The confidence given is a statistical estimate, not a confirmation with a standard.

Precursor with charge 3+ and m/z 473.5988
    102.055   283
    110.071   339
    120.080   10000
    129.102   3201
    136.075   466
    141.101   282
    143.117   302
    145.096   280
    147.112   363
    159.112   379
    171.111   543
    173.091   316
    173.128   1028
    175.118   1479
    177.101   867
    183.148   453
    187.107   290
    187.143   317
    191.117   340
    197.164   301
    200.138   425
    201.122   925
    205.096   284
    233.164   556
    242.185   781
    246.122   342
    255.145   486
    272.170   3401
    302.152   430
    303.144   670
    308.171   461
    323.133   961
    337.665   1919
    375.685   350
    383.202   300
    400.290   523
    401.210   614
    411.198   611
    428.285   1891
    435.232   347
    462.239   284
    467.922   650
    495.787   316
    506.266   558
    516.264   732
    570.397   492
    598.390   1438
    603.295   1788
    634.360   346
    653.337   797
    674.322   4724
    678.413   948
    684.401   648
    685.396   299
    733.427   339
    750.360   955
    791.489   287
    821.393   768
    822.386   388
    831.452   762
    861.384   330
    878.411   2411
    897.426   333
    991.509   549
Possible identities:
  KVSILGFGS(-18.01)FEPR, 0.75
  KVSILGFGSFE(-18.01)PR, 0.10
  something unlisted, 0.15
Same sequence; the site is what is uncertain.
Neutral mass: 1417.775 Da
Marked peaks, taking the likeliest candidate: 175.118 = y1, 272.170 = y2, 401.210 = y3, 674.322 = y6, 337.665 = y6²⁺, 821.393 = y7, 411.198 = y7²⁺, 878.411 = y8, 428.285 = b4, 598.390 = b6, 255.145 = y2-NH3, 383.202 = y3-H2O, 861.384 = y8-NH3, 400.290 = a4, 570.397 = a6, 467.922 = precursor-NH3³⁺, 143.117 = internal LG-CO, 159.112 = internal VS-CO, 171.111 = internal LG, 173.128 = internal SI-CO, 177.101 = internal GF-CO, 187.107 = internal VS, 201.122 = internal SI, 205.096 = internal GF, 102.055 = E immonium, 120.080 = F immonium

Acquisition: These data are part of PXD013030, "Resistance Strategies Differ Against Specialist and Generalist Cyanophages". Experimental condition: organism: Synechococcus; treatment: cyanophage infection. enzyme=trypsin. Instrument and fragmentation method: Q Exactive, HCD.